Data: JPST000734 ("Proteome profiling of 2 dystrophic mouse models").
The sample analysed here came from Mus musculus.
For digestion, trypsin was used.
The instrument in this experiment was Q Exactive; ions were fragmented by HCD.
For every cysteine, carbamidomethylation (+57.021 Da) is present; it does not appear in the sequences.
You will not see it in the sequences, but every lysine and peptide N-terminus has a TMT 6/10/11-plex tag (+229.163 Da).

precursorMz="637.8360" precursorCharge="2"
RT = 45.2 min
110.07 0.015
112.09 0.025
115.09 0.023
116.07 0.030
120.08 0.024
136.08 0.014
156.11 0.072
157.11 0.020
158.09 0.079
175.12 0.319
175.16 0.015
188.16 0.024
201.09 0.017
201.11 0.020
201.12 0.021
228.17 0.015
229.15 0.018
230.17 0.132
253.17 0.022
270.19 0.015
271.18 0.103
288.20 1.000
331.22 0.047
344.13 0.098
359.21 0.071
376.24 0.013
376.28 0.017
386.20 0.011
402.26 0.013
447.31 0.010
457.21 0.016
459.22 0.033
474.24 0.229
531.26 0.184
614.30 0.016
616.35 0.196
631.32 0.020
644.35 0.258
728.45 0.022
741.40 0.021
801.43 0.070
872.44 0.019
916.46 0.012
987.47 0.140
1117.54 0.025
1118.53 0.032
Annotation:
* 288.20 = y2
* 175.12 = y1
* 644.35 = b4
* 474.24 = b2
* 616.35 = a4
* 531.26 = b3
* 987.47 = b7
* 230.17 = intact tag
* 271.18 = y2-17
* 344.13 = internal-PMD
* 158.09 = y1-17
* 359.21 = b1
* 801.43 = y7
* 331.22 = a1
* 112.09 = imm R-17
* 741.40 = b5
* 157.11 = y1-18
* 631.32 = y5
* 872.44 = b6
* 457.21 = internal-LPMD
* 614.30 = y5-17
* 270.19 = y2-18
* 916.46 = y8
* 386.20 = y3-17
Possible sequences: {"EDGLPMDLR": "near certain, 99%"}
PTMs: only the fixed ones
Chemical formula: C51[13C]4H92N13[15N]O18S
Theoretical neutral mass: 1273.6539 Da
Precursor error: +2.8 ppm
Share of listed intensity explained: 86%
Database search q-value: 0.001
From protein: Coiled-coil domain-containing protein 141 (Ccdc141, E9Q8Q6)
Location: 1174-1182
Precursor neutral mass: 1273.657 Da
Residues whose order the peaks leave open: none